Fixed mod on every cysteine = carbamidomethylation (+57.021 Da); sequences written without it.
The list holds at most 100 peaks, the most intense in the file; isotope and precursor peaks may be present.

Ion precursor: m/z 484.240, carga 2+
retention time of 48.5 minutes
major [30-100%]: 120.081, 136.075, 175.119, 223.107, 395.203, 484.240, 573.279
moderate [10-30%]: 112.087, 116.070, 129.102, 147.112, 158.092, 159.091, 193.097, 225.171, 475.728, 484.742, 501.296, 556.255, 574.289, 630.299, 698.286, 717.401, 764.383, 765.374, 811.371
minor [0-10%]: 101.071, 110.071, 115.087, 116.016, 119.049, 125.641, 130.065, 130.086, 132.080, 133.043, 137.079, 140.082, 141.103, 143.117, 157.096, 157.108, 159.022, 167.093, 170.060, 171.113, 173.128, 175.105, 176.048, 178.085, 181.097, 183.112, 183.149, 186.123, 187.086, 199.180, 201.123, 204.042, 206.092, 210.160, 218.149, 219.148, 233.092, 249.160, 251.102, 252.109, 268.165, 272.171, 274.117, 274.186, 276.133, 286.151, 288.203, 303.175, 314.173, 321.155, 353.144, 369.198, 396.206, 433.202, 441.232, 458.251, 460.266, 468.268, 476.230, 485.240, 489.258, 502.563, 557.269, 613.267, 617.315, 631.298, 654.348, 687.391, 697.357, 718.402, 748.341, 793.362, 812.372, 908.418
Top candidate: RLGMDGYR, very strong, 99%
Chemical formula: C40H66N14O12S | Monoisotopic mass: 966.4705 Da | Bonds covered: 6 of 7 | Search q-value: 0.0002 | Protein: Lysozyme C (LYZ, P61626) | Position in protein: 32-39 | Protein's organism: Homo sapiens | Precursor neutral mass: 966.465 Da | Residues whose order the peaks leave open: G3-M4
Ion assignments: 112.09 immonium R-NH3; 136.08 immonium Y; 137.08 immonium Y isotope; 143.12 internal-LG-CO; 157.11 y1-H2O; 158.09 y1-NH3; 171.11 internal-LG; 175.12 y1; 321.16 y2-NH3; 395.20 y3; 396.21 y3 isotope; 458.25 b4; 475.73 precursor-NH3^2; 476.23 precursor-NH3^2 isotope; 484.24 precursor^2; 484.74 precursor^2 isotope; 485.24 precursor^2 2nd isotope; 556.26 b5-NH3; 573.28 b5; 613.27 b6-NH3; 630.30 b6; 631.30 b6 isotope; 698.29 y6; 793.36 b7; 811.37 y7; 812.37 y7 isotope

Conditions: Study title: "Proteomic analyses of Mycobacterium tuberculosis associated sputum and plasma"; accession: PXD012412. The study covers Mycobacterium tuberculosis and Homo sapiens. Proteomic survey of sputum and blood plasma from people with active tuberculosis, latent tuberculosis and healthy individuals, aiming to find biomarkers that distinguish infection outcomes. Sample details: extract: FASP tryptic digest. Enzyme: trypsin. MS2 spectra: HCD, acquired on Q Exactive.